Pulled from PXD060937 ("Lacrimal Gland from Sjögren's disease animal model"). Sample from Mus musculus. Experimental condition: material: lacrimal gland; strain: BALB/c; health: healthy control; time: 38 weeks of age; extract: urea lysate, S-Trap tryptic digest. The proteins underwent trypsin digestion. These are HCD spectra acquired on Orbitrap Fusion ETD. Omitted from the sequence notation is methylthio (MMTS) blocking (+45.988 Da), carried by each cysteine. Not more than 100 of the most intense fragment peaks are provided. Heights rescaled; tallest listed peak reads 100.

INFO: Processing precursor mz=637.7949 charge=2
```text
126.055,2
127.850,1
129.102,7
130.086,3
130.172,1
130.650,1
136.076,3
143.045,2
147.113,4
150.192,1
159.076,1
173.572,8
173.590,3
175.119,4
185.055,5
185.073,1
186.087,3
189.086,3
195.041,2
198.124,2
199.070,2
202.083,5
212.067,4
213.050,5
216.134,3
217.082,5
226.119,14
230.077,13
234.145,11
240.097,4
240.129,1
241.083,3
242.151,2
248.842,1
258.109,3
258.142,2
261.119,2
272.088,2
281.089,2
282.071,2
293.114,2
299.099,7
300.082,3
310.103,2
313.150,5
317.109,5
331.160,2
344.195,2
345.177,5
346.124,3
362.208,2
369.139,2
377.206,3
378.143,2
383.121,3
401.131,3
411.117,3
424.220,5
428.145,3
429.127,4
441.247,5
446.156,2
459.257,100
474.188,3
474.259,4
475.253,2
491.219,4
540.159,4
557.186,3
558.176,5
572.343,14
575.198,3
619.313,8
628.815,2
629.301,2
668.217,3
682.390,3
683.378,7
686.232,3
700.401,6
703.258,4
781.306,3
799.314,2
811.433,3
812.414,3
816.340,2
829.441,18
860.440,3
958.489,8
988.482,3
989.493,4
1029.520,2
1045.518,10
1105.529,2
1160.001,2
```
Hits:
1) DNSEEQIPQSK, probability 99%
Formula: C51H83N15O23; Intensity explained: 72%; Bonds covered: 9 of 10; Taxon: Mus musculus; Observed mass: 1273.575 Da
Assignments:
mz,ion
147.113,y1
234.145,y2
362.208,y3
459.257,y4
572.343,y5
700.401,y6
829.441,y7
958.489,y8
1045.518,y9
230.077,b2
317.109,b3
446.156,b4
575.198,b5
703.258,b6
816.340,b7
129.102,y1-H2O
130.086,y1-NH3
216.134,y2-H2O
344.195,y3-H2O
345.177,y3-NH3
441.247,y4-H2O
682.390,y6-H2O
683.378,y6-NH3
811.433,y7-H2O
812.414,y7-NH3
212.067,b2-H2O
213.050,b2-NH3
299.099,b3-H2O
300.082,b3-NH3
428.145,b4-H2O
429.127,b4-NH3
557.186,b5-H2O
558.176,b5-NH3
686.232,b6-NH3
799.314,b7-NH3
202.083,a2
189.086,int(SE-CO)
198.124,int(PQ-CO)
199.070,int(SE-H2O)
217.082,int(SE)
226.119,int(PQ)
240.097,int(EQ-H2O)
242.151,int(QI)
258.109,int(EQ)
313.150,int(PQS)
346.124,int(SEE)
474.188,int(SEEQ)